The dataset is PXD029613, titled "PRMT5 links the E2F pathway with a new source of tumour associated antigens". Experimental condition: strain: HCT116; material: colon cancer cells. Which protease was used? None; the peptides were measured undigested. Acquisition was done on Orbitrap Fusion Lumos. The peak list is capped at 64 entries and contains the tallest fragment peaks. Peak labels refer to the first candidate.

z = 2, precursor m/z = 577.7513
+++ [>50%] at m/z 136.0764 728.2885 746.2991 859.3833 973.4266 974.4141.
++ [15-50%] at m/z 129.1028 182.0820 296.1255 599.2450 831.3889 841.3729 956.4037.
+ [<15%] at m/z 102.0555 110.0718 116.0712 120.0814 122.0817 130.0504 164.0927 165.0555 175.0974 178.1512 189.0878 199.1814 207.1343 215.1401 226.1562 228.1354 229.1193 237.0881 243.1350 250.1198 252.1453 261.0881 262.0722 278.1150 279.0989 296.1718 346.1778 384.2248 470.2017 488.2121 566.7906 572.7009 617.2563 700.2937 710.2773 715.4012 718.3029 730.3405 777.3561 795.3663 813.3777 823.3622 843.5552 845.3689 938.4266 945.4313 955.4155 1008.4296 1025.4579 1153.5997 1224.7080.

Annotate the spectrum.
182.0820 [y1 +Y] | 296.1255 [y2 +N] | 938.4266 [y7] | 1025.4579 [y8 +S] | 488.2121 [b4] | 617.2563 [b5 +E] | 746.2991 [b6 +E] | 859.3833 [b7 +L] | 973.4266 [b8 +N] | 278.1150 [y2-H2O] | 279.0989 [y2-NH3] | 1008.4296 [y8-NH3] | 470.2017 [b4-H2O] | 599.2450 [b5-H2O] | 728.2885 [b6-H2O] | 841.3729 [b7-H2O] | 955.4155 [b8-H2O] | 956.4037 [b8-NH3] | 102.0555 [a1] | 189.0878 [a2] | 718.3029 [a6] | 831.3889 [a7] | 945.4313 [a8] | 215.1401 [internal EL-CO] | 228.1354 [internal LN] | 243.1350 [internal EL] | 136.0764 [immonium Y]

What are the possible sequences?
ESDREELNY
Confidence: 99%